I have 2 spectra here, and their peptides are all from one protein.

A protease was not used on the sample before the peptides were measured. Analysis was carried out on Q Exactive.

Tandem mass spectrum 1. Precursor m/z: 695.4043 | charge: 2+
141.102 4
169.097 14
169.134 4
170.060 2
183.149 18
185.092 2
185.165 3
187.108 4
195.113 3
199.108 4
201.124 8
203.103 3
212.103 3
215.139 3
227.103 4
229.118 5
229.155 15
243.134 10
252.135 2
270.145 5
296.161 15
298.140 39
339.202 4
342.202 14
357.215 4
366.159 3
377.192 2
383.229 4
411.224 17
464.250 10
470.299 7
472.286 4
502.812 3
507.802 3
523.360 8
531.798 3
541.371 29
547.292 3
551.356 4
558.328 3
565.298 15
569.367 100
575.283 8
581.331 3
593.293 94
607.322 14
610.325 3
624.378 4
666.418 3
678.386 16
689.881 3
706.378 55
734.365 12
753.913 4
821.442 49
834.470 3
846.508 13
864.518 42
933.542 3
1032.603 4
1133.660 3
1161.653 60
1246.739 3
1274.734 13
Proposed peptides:
* KVELVPPTPAEIP	99%
Annotation:
141.102 4 int(PA-CO)
169.097 14 int(PA)
169.134 4 ?
170.060 2 ?
183.149 18 ?
185.092 2 ?
185.165 3 ?
187.108 4 ?
195.113 3 int(PP)
199.108 4 int(PT)
201.124 8 int(VE-CO)
203.103 3 ?
212.103 3 ?
215.139 3 int(EL-CO)
227.103 4 ?
229.118 5 int(VE)
229.155 15 y2
243.134 10 int(EL)
252.135 2 int(TPA-H2O)
270.145 5 int(TPA)
296.161 15 int(PPT)
298.140 39 int(PAE)
339.202 4 b3-H2O
342.202 14 int(VEL)
357.215 4 b3
366.159 3 ?
377.192 2 ?
383.229 4 ?
411.224 17 y4-H2O
464.250 10 int(PPTPA)
470.299 7 b4
472.286 4 b9-H2O 2+
502.812 3 ?
507.802 3 b10-H2O 2+
523.360 8 ?
531.798 3 ?
541.371 29 a5
547.292 3 ?
551.356 4 b5-H2O
558.328 3 ?
565.298 15 ?
569.367 100 b5
575.283 8 ?
581.331 3 b11 2+
593.293 94 int(PPTPAE)
607.322 14 ?
610.325 3 ?
624.378 4 ?
666.418 3 b6
678.386 16 ?
689.881 3 ?
706.378 55 y7-H2O
734.365 12 ?
753.913 4 ?
821.442 49 y8
834.470 3 ?
846.508 13 b8-H2O
864.518 42 b8
933.542 3 ?
1032.603 4 b10
1133.660 3 a11
1161.653 60 b11
1246.739 3 a12
1274.734 13 b12

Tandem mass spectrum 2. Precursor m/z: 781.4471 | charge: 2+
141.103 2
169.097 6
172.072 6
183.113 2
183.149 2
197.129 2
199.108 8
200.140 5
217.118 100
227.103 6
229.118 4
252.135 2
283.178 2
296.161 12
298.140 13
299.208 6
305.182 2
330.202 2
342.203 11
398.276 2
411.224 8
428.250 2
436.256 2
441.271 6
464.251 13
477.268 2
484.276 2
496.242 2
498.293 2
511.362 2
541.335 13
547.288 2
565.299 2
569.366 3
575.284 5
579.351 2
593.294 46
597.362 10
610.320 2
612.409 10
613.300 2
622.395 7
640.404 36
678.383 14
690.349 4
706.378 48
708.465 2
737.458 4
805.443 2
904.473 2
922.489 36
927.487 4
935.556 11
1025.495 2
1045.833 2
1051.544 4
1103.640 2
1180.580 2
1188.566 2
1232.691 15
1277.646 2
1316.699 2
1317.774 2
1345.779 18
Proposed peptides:
* AKVELVPPTPAEIPT	99%
Annotation:
141.103 2 int(PA-CO)
169.097 6 int(PA)
172.072 6 ?
183.113 2 b2-NH3
183.149 2 ?
197.129 2 int(VP)
199.108 8 y2-H2O
200.140 5 b2
217.118 100 y2
227.103 6 ?
229.118 4 int(VE)
252.135 2 ?
283.178 2 ?
296.161 12 int(PPT)
298.140 13 int(PAE)
299.208 6 b3
305.182 2 ?
330.202 2 y3
342.203 11 int(VEL)
398.276 2 ?
411.224 8 b4-NH3
428.250 2 b4
436.256 2 ?
441.271 6 int(VELV)
464.251 13 int(PPTPA)
477.268 2 ?
484.276 2 ?
496.242 2 int(PTPAE)
498.293 2 ?
511.362 2 ?
541.335 13 b5
547.288 2 ?
565.299 2 ?
569.366 3 ?
575.284 5 ?
579.351 2 ?
593.294 46 int(PPTPAE)
597.362 10 ?
610.320 2 ?
612.409 10 a6
613.300 2 ?
622.395 7 b6-H2O
640.404 36 b6
678.383 14 ?
690.349 4 ?
706.378 48 ?
708.465 2 ?
737.458 4 b7
805.443 2 ?
904.473 2 y9-H2O
922.489 36 y9
927.487 4 ?
935.556 11 b9
1025.495 2 ?
1045.833 2 ?
1051.544 4 ?
1103.640 2 b11
1180.580 2 ?
1188.566 2 ?
1232.691 15 b12
1277.646 2 ?
1316.699 2 ?
1317.774 2 a13
1345.779 18 b13

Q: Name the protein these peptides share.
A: ATP synthase F(0) complex subunit g, mitochondrial (Atp5mg, Q9CPQ8, Mus musculus).

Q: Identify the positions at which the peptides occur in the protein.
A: AKVELVPPTPAEIPT (34-48), KVELVPPTPAEIP (35-47).

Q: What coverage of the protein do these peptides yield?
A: Out of 103 residues, 15; that is 15%.